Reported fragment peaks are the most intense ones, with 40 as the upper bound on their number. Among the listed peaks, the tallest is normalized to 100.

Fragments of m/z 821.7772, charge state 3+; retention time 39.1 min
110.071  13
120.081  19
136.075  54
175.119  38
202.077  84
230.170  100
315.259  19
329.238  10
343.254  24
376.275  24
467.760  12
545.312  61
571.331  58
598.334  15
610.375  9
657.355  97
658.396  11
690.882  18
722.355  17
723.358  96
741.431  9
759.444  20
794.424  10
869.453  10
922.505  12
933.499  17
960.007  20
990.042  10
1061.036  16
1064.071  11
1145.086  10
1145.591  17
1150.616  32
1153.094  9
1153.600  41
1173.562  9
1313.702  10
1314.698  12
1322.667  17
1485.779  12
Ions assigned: 120.08 is Imm-F; 136.08 is Imm-Y; 175.12 is y1; 230.17 is whole tag; 315.26 is a1; 343.25 is b1; 545.31 is b3; 571.33 is y7++; 598.33 is y4; 657.36 is y9++; 658.40 is b4; 741.43 is b5-H2O; 759.44 is b5; 922.51 is b6; 933.50 is b13++; 960.01 is y14++; 990.04 is b14++; 1061.04 is y16++; 1150.62 is b8; 1313.70 is y9; 1314.70 is y9 iso1; 1322.67 is b10
Sequence: [+229.1629]-ISDITYLDGDK[+229.1629]GELFYR
P(correct): 50%
Alternative assignments: [+229.1629]-LSDITYLDGDK[+229.1629]GELFYR - 50%
Neutral mass: 2462.310 Da

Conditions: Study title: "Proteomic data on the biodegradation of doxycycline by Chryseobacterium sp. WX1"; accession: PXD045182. Sample: Chryseobacterium sp. P567. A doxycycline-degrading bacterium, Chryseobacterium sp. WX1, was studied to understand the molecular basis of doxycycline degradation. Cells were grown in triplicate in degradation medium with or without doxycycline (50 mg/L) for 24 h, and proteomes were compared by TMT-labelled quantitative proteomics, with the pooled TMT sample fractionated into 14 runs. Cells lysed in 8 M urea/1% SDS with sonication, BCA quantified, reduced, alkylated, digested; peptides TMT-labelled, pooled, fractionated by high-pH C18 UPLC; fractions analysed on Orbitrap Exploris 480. Recorded for this sample: strain: WX1; material: cells; time: 24 h; medium: doxycycline degradation medium. The peptides come from proteins digested with trypsin. Acquired on Orbitrap Exploris 480 with HCD.